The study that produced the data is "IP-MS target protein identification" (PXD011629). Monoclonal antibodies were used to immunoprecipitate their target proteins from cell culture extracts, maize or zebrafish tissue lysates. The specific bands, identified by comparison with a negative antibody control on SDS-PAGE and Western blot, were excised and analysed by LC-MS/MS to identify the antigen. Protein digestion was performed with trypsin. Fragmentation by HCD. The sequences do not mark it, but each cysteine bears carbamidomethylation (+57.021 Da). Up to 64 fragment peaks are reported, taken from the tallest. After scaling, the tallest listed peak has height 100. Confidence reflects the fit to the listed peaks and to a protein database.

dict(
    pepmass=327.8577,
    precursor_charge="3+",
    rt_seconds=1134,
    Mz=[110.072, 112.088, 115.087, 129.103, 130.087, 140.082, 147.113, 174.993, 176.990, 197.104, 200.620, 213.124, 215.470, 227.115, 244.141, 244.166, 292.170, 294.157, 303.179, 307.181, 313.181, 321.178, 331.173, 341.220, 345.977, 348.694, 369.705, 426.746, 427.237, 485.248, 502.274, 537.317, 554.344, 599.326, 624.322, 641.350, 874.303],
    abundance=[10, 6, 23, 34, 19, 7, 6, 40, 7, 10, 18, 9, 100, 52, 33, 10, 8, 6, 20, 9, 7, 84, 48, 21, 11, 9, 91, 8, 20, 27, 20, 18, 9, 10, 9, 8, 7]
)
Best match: SRSPGRPPK
Assignment confidence: 0.99
Modified residues: none; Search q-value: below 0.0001; Protein: Delta(14)-sterol reductase LBR (LBR, Q14739); Residues: 84-92; Species: Homo sapiens; Observed mass: 980.551 Da; Residues the ladder does not order: S1-R2
Matched peaks: [(112.09, "imm(R-NH3)"), (129.10, "y1-H2O"), (130.09, "y1-NH3"), (147.11, "y1"), (227.12, "b2-NH3"), (244.14, "b2"), (244.17, "y2"), (303.18, "a3"), (321.18, "b6++"), (331.17, "b3"), (341.22, "y3"), (369.71, "b7++"), (485.25, "b5"), (537.32, "y5-NH3"), (554.34, "y5"), (624.32, "b6-NH3"), (641.35, "b6")]